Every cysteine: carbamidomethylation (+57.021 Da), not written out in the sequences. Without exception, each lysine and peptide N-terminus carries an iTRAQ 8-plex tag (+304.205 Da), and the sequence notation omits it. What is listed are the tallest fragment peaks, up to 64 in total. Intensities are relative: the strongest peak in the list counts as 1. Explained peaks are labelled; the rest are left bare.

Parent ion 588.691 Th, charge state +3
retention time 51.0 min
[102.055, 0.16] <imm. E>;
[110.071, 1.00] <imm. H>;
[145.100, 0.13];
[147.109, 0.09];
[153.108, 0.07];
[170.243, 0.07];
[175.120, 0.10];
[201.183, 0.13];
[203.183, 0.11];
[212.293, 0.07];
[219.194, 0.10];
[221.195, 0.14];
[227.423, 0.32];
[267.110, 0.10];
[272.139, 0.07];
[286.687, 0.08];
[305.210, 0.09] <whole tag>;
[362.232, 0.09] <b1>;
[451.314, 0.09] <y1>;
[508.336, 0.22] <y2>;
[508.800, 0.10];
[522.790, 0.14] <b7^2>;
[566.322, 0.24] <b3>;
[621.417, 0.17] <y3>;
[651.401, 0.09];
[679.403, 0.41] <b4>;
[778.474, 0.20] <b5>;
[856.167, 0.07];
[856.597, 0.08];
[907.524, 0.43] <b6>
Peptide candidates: {"GFGLVEHVLGK": "99%"}
Chemical formula: C68[13C]14H134N20[15N]2O20
Theoretical neutral mass: 1763.0555 Da
Explained intensity: 63%
Cleavages seen: 9 of 10
Precursor neutral mass: 1763.051 Da
Residues the ladder does not order: F2-G3

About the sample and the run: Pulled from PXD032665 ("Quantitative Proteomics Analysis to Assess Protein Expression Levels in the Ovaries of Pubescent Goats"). organism=Capra hircus. Experimental condition: strain: Anhui white goat; material: ovary; itraq mix: prepubertal and pubertal ovaries. Proteolytic enzyme: trypsin. Data acquired on Q Exactive HF.